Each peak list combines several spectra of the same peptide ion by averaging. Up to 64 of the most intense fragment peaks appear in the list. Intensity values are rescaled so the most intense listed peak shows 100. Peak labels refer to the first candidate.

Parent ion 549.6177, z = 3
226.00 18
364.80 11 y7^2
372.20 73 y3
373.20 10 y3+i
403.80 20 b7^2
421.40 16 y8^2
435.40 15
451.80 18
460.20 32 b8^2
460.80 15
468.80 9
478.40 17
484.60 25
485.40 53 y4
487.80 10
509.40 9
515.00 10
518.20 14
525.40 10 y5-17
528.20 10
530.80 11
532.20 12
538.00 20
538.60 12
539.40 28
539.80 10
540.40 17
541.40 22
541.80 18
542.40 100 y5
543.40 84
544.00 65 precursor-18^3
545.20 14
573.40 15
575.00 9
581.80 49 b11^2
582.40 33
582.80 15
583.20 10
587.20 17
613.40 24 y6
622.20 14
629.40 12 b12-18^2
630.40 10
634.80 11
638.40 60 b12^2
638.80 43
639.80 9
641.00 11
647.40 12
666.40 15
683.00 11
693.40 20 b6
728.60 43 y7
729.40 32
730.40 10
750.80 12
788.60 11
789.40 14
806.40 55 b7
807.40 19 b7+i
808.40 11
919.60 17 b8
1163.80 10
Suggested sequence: SENYQALLDAGLPQK
How sure: 0.99
Intensity explained: 48%; Order not shown by the fragments: S1-A6, P13-K15

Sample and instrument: Source species: Danio rerio. Fragment ions were generated by CID. Fragment masses are of low resolution, good to about 0.5 m/z.